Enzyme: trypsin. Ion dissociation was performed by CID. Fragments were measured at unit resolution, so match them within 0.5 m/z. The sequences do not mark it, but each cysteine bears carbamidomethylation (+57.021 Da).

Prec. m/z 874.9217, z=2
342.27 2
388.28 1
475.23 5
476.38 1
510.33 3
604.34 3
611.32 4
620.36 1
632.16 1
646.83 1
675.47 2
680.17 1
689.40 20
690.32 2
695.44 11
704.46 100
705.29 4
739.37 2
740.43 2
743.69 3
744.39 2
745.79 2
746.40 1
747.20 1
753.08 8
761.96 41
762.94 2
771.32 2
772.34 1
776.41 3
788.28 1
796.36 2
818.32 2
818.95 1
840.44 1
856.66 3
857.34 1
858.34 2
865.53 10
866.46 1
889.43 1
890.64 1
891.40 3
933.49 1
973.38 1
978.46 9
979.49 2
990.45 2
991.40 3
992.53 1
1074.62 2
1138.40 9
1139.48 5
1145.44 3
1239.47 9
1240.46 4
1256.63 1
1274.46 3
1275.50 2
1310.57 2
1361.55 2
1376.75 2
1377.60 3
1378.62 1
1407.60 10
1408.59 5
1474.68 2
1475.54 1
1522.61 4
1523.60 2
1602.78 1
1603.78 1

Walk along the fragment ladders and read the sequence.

For precursor m/z 874.9217 and charge 2+: neutral mass 1747.829 Da.

Stepping through the y ions from the C-terminus, beginning from water plus a proton (19.018):
y(n) 475.23: +456.21 = a stretch that the mass alone does not identify
y(n) 604.34: +129.11 = E
y(n) 675.47: +71.13 = A
y(n) 776.41: +100.94 = T
y(n) 891.40: +114.99 = D
y(n) 978.46: +87.06 = S
y(n) 1138.40: +159.94 = C(+57.02)
y(n) 1239.47: +101.07 = T
y(n) 1407.60: +168.13 = maybe A + P; order not shown
y(n) 1522.61: +115.01 = D
From the last y ion to the whole peptide (MH+): 226.23 = maybe E + P, or L/I + L/I; order not shown

The b-ion series, read from the N-terminus, with a start of 1.007 (one proton):
b(n) 510.33: +509.32 = a stretch that the mass alone does not identify
b(n) 611.32: +100.99 = T
b(n) 771.32: +160.00 = C(+57.02)
b(n) 858.34: +87.02 = S
b(n) 1145.44: +287.10 = maybe M + R, or T + W; order not shown
b(n) 1274.46: +129.02 = E
b(n) 1474.68: +200.22 = maybe A + E, or L/I + S, or T + V; order not shown
From the last b ion up to MH+ less water: 256.15 = a mass that would fit K/Q + K/Q

Result: <gap 226.23>D<gap 168.13>TCSDTAE<gap 200.22><gap 256.15>, incomplete where a mass is shown.

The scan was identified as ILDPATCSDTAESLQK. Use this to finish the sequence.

226.23 Da is IL, whose residues add up to 226.168.
168.13 Da is PA, whose residues add up to 168.090.
200.22 Da is SL, whose residues add up to 200.116.
256.15 Da is QK, whose residues add up to 256.154.
Calculated mass 1747.830 Da; observed 1747.829 Da.

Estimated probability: 99%
Identified fragments:
ion	m/z
y13++	704.46
y14++	761.96
y13-H2O++	695.44
precursor-H2O++	865.53
y13	1407.60
y9	978.46
y11	1239.47
y10	1138.40
y14-H2O++	753.08
y13 isotope	1408.59
y4	475.23
y10 isotope	1139.48
b6	611.32
y11 isotope	1240.46
y14	1522.61
y5	604.34
y7	776.41
y8	891.40
b12	1274.46
b5	510.33
b11	1145.44
b8	858.34
y6	675.47
b7	771.32
y14 isotope	1523.60
y9 isotope	979.49
b14	1474.68
b12 isotope	1275.50
y4 isotope	476.38
b14 isotope	1475.54
b7 isotope	772.34